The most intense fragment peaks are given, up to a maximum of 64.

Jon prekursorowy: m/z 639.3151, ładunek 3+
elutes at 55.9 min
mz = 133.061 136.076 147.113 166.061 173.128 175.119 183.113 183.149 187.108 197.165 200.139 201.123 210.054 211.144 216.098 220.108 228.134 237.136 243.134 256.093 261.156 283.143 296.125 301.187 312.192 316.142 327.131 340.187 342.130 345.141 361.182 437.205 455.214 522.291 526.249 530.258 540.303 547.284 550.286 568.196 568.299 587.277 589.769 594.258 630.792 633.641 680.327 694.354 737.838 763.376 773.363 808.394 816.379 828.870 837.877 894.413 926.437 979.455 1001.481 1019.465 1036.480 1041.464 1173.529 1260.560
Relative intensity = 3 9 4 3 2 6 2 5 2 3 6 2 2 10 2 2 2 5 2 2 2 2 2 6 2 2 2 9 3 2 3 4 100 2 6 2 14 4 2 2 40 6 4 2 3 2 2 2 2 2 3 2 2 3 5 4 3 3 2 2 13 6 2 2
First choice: KLEADVSHGGNNFSVGER
Chance of being right: 0.99
Alternatives: n/a
Chemical formula: C80H126N26O29 | Monoisotopic mass: 1914.9184 Da | Intensity explained: 20% | Bonds covered: 14 of 17 | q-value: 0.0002 | Protein match: Multidrug resistance-associated protein 5 (mrp-5, G5EE72) | Residues: 1242-1259 | Order taken from the database: G10-N11, S14-V15, G16-E17
Identified fragments:
1036.48  y10
587.28  y11²⁺
175.12  y1
837.88  y16²⁺
547.28  y5
894.41  y17²⁺
773.36  y15²⁺
979.46  y9
630.79  y12²⁺
828.87  y16-H2O²⁺
361.18  y3
808.39  y7
680.33  y13²⁺
1260.56  y12
633.64  parent-NH3³⁺
1173.53  y11
1019.47  y10-NH3
694.35  y6
737.84  y14²⁺
530.26  y5-NH3

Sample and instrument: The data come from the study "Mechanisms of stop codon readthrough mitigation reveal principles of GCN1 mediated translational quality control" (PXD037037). Organisms in this study: Caenorhabditis elegans and Homo sapiens. Protease used: trypsin. MS/MS on Q Exactive HF, fragmentation by HCD.